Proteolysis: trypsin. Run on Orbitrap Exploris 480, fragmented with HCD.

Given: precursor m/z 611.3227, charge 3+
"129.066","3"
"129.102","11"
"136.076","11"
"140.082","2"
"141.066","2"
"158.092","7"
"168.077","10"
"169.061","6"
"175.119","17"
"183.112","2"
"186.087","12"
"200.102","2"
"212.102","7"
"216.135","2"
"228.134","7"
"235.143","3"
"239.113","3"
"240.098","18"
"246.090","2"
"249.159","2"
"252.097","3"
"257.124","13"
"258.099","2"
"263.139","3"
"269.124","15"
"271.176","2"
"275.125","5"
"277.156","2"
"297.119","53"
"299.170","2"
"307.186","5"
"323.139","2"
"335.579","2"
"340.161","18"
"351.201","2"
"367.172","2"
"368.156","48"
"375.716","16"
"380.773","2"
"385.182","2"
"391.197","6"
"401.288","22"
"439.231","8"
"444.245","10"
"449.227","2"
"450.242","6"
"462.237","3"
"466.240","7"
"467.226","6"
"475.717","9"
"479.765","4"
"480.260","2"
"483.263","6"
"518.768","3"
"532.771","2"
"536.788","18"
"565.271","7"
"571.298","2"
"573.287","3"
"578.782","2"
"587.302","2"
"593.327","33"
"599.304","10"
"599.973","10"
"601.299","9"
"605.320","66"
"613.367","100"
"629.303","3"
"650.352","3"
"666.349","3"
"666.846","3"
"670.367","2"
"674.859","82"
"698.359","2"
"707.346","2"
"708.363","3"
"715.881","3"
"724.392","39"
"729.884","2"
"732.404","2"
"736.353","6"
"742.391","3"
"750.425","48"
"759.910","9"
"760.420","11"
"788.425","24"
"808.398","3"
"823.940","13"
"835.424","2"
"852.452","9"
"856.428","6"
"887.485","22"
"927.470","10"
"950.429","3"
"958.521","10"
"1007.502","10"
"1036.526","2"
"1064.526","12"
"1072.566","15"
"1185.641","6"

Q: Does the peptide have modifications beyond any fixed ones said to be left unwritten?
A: None.

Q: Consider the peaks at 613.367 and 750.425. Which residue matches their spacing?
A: gap=137.058; residue=histidine (H); residue mass=137.059

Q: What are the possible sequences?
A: QGAGAVYLNAHHPDILR
P(correct): 99%
Alternative assignments: -

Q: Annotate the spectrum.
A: {"y1": 175.119, "y3": 401.288, "y5": 613.367, "y5^2": 307.186, "y6": 750.425, "y6^2": 375.716, "y7": 887.485, "y7^2": 444.245, "y8": 958.521, "y8^2": 479.765, "y9": 1072.566, "y9^2": 536.788, "y10": 1185.641, "y10^2": 593.327, "y11^2": 674.859, "y12^2": 724.392, "y13^2": 759.910, "y14^2": 788.425, "y15^2": 823.940, "y16^2": 852.452, "b2": 186.087, "b3": 257.124, "b5": 385.182, "y2-NH3": 271.176, "y11-NH3^2": 666.349, "y12-NH3^2": 715.881, "b2-H2O": 168.077, "b2-NH3": 169.061, "b3-H2O": 239.113, "b3-NH3": 240.098, "b4-NH3": 297.119, "b5-H2O": 367.172, "b5-NH3": 368.156, "b6-H2O": 466.240, "b6-NH3": 467.226, "b7-H2O": 629.303, "b8-H2O": 742.391, "b9-H2O": 856.428, "b10-H2O": 927.470, "b11-H2O": 1064.526, "b11-H2O^2": 532.771, "b12-H2O^2": 601.299, "a2": 158.092, "parent-H2O^3": 605.320, "internal-GA": 129.066, "internal-AGA": 200.102, "internal-LN": 228.134, "internal-VY-CO": 235.143, "internal-YL-CO": 249.159, "internal-VY": 263.139, "internal-HH": 275.125, "internal-YL": 277.156, "internal-LNA": 299.170, "internal-YLN": 391.197, "internal-YLNA": 462.237, "Y immonium": 136.076, "y11-NH3^2+i": 666.846}